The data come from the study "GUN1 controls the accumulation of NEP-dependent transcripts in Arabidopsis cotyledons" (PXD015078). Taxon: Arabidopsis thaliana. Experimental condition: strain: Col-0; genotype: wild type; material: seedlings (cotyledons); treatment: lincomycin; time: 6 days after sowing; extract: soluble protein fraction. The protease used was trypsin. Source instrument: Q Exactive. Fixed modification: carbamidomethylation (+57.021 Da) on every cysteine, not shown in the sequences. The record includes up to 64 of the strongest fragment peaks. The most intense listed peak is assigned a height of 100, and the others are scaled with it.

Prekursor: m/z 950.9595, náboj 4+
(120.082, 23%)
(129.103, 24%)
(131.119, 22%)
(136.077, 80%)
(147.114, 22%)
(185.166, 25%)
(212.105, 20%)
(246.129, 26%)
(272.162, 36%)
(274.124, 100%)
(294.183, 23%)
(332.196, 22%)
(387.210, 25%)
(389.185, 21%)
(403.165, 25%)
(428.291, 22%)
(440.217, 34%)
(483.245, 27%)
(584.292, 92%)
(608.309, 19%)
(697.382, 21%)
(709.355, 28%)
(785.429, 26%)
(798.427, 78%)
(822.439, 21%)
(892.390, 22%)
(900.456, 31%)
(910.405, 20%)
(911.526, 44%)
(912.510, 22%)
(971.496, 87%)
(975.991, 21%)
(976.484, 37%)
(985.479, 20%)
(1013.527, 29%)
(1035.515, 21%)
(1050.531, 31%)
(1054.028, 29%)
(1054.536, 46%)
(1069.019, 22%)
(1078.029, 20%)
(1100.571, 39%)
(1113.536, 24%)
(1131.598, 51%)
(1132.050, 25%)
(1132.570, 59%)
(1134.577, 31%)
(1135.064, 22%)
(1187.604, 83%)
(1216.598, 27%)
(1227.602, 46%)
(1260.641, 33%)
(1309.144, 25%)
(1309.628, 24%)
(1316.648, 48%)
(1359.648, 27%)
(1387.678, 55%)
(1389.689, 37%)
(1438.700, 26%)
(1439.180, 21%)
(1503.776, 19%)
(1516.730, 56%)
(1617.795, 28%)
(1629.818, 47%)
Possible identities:
* AFVEHYYSTFDANRPGLVSLYQEGSM[+15.9949]LTFEGQK (very likely)
PTMs: oxidation on M26 | Chemical formula: C172H250N42O54S | Calculated mass: 3799.7828 Da | Precursor mass error: +6.9 ppm | Matched intensity: 22% | Cleavages seen: 11 of 32 | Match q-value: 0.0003
Matched peaks:
mz,ion
147.114,y1
332.196,y3
608.309,y5
709.355,y6
822.439,y7
1113.536,y10
1050.531,y19++
584.292,b5
910.405,b7
1078.029,b19++
1134.577,b20++
129.103,y1-H2O
1069.019,b19-H2O++
120.082,immonium F
136.077,immonium Y